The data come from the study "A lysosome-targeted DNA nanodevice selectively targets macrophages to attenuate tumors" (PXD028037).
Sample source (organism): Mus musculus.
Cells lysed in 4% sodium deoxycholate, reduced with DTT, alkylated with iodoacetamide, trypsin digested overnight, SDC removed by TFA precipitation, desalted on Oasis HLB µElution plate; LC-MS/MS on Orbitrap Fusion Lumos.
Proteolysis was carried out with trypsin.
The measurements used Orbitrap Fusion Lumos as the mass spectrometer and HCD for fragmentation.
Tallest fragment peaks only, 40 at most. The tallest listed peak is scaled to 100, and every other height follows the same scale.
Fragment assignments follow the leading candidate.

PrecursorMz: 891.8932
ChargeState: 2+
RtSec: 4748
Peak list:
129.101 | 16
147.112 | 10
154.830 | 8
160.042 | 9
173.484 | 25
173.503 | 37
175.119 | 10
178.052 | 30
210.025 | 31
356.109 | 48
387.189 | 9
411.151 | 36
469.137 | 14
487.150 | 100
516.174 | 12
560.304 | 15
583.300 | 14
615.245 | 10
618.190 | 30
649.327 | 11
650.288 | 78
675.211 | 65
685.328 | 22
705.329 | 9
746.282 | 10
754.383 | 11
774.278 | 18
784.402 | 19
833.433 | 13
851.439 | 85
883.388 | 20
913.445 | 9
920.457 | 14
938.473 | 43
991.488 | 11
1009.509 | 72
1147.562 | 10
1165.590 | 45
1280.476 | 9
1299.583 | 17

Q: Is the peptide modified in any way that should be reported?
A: Yes, the following: cyclisation to pyroglutamate on the N-terminus.

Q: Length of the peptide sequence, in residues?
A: 17 residues.

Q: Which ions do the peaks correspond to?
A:
y1-H2O	129.101
y1	147.112
b3	356.109
y3-NH3	387.189
b4-H2O	469.137
b4	487.150
y5	560.304
y12(2+)	583.300
b5	618.190
b6	675.211
y14-H2O(2+)	705.329
a7	746.282
y7	754.383
b7	774.278
y8-H2O	833.433
y8	851.439
parent-NH3(2+)	883.388
y9-H2O	920.457
y9	938.473
y10-H2O	991.488
y10	1009.509
y12	1165.590

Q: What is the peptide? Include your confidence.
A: [-17.0265]-QDEMMGVASPGHGVQEK
P(correct): 0.99
Other contenders: none

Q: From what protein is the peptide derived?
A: Sp110 nuclear body protein (Sp110, Q8BVK9), residues 269 to 285 (shared; other genes: 2).

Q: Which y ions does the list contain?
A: y1, y5, y7, y8, y9, y10 and y12.

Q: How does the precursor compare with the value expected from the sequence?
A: The calculated m/z equals 891.8929; accordingly, the error equals +0.3 ppm.